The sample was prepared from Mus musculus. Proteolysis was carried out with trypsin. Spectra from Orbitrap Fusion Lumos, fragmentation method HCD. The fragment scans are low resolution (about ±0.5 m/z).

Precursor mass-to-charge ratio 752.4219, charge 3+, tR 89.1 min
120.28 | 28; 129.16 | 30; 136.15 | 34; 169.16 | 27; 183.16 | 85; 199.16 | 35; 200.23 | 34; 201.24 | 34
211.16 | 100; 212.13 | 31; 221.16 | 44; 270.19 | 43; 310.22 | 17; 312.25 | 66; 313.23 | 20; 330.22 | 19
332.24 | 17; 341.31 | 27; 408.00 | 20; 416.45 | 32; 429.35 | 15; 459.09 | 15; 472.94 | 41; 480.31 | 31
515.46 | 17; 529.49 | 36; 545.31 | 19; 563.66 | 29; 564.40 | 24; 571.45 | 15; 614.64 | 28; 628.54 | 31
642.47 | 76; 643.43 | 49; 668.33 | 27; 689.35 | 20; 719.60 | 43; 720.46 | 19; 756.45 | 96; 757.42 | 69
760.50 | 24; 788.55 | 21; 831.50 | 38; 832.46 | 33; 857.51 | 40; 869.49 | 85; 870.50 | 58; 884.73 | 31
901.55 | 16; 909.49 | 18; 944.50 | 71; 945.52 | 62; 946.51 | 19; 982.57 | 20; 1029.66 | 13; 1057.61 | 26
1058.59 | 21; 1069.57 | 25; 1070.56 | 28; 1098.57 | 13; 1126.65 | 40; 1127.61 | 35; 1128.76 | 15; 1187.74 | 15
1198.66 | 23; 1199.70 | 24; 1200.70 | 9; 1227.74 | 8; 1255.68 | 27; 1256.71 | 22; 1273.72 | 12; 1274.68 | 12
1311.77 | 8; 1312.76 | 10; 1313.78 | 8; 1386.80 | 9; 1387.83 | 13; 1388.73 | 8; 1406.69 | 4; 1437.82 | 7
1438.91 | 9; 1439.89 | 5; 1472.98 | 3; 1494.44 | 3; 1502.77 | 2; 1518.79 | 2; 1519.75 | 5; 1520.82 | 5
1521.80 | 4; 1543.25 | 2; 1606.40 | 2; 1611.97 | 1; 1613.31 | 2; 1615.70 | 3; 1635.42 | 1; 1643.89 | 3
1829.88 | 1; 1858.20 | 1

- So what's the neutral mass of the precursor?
  2254.244 Da, i.e. (m/z − 1.00728) × 3.

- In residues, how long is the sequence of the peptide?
  The peptide is 19 residues long.

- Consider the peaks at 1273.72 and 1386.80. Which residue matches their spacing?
  The gap comes to 113.08. The residue that fits is leucine or isoleucine (L/I), residue mass 113.08.

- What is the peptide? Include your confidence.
  LRQFTNALLESLINPLQER, very high

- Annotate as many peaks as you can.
  756.45 y_6
869.49 y_7
642.47 y_5
944.50 b_8
870.50 y_7 M+1
270.19 b_2
472.94 b_8++
831.50 b_7
529.49 b_9++
416.45 b_7++
628.54 b_11-H2O++
120.28 imm(F)
1255.68 b_11-H2O
1057.61 b_9
1069.57 y_9
760.50 b_6
1198.66 y_10
1256.71 b_11-H2O M+1
1058.59 b_9 M+1
982.57 y_8
545.31 y_4 or b_4
1273.72 b_11
1386.80 b_12
1311.77 y_11

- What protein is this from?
  Protein MTSS 2 (Mtss2, Q6P9S0), residues 92 to 110.

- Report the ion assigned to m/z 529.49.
  The ion b_9++ accounts for m/z 529.49: the first 9 residues (LRQFTNALL), charge 2+.

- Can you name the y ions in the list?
  y5, y6, y7, y8, y9, y10 and y11.

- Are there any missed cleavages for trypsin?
  The chain stayed uncut after R2, which makes 1.